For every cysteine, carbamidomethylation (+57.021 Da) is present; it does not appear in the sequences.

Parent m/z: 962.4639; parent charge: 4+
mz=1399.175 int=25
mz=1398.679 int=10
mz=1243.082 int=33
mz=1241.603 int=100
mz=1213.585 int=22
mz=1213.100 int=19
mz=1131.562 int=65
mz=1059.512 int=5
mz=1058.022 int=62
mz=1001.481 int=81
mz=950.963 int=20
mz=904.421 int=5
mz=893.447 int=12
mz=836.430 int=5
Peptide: DFKNDGNLFGGSIGYFLTDDVELRLGYDEVHNAR (90%)
Modifications: none | Theoretical neutral mass: 3845.8285 Da | Explained intensity: 86% | Bond coverage: 9 of 33 | From protein: Outer membrane porin F (oprF, Q88L46) | Location: 46-79 | Species: Pseudomonas putida | Order not fixed by the main ion series: D1-L8, G10-I13, D20-R34
Peak assignments:
mz=1399.175 int=25 <y25(2+) isotope>
mz=1398.679 int=10 <y25(2+)>
mz=1243.082 int=33 <n/a>
mz=1241.603 int=100 <y21(2+)>
mz=1213.585 int=22 <n/a>
mz=1213.100 int=19 <y20(2+)>
mz=1131.562 int=65 <y19(2+)>
mz=1059.512 int=5 <n/a>
mz=1058.022 int=62 <y18(2+)>
mz=1001.481 int=81 <y17(2+)>
mz=950.963 int=20 <y16(2+)>
mz=904.421 int=5 <b8>
mz=893.447 int=12 <y15(2+)>
mz=836.430 int=5 <n/a>

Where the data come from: organism=Pseudomonas putida KT2440. Conditions of this sample: strain: PaW85 (KT2440 isogenic); material: whole cells; genotype: rluA deletion; medium: M9 glucose + casamino acids; time: mid-log phase. Protein cleavage by trypsin. Instrument = LTQ Orbitrap XL.